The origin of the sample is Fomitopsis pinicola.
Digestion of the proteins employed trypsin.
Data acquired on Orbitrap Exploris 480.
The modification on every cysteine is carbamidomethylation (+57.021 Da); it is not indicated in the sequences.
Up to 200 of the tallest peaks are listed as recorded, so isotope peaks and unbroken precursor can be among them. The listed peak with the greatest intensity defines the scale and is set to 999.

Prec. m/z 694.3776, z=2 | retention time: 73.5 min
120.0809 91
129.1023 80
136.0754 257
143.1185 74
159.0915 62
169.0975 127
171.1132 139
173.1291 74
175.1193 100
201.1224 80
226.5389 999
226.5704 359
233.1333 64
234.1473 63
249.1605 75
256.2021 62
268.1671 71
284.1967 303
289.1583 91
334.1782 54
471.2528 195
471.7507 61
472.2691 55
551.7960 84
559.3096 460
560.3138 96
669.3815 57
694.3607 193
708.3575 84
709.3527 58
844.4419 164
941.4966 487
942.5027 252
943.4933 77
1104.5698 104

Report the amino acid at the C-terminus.
Lysine, K.

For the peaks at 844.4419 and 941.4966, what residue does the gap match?
gap=97.0547; residue=proline (P); residue mass=97.0528

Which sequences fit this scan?
- LGIYPAVDPLDSK (very high)

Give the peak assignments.
234.15: y(2), 559.31: y(5), 844.44: y(8), 941.50: y(9), 471.25: y(9)++, 1104.57: y(10), 171.11: b(2), 284.20: b(3), 129.10: y(1)-H2O, 143.12: a(2), 256.20: a(3), 169.10: internal PA, 268.17: internal PAV, 334.18: internal GIY, 136.08: immonium Y, 471.75: y(9)++ M+1, 560.31: y(5) M+1, 942.50: y(9) M+1

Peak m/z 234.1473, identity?
You are looking at y(2) at m/z 234.1473, which corresponds to the last 2 residues (SK), charge 1+.

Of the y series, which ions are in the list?
y2, y5, y8, y9 and y10.

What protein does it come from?
ATP synthase subunit beta (DAEQUDRAFT_690100, A0A165QPP8, Daedalea quercina), residues 402 to 414 (not unique: other genes encoding it, 1).